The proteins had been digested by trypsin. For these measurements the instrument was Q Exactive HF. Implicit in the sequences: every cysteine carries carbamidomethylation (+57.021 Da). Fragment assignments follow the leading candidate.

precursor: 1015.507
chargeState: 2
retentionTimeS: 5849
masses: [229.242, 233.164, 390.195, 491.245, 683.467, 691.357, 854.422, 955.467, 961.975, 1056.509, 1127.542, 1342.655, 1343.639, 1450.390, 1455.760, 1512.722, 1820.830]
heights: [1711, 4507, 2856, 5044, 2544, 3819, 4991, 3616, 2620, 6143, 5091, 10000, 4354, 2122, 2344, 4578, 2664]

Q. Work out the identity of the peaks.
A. 233.164 -> a2; 390.195 -> b3; 491.245 -> y4; 691.357 -> y6; 854.422 -> y7; 955.467 -> y8; 1056.509 -> y9; 1127.542 -> y10; 1342.655 -> y12; 1455.760 -> y13; 1512.722 -> y14

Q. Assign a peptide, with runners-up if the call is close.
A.
1. FLEGAGLSQATTYSLTNEK: 99%

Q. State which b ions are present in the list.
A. b3.